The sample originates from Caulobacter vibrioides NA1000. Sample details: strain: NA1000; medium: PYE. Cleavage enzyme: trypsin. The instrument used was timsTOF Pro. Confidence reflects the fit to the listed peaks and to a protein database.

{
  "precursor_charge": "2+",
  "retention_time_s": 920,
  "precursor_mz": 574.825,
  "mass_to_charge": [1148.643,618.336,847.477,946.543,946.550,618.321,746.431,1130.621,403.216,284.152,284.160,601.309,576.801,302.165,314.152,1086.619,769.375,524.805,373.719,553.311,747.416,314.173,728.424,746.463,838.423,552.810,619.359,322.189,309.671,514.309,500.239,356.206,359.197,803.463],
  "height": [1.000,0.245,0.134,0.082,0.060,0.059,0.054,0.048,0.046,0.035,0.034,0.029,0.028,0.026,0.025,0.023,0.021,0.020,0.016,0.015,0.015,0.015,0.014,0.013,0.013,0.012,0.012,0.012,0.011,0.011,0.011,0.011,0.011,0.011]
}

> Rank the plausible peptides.
TTVTKPAQFR 99%

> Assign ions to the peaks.
322.189 y2; 618.336 y5; 309.671 y5^2; 746.431 y6; 373.719 y6^2; 847.477 y7; 946.550 y8; 403.216 b4; 601.309 y5-NH3; 284.160 b3-H2O; 1148.643 prec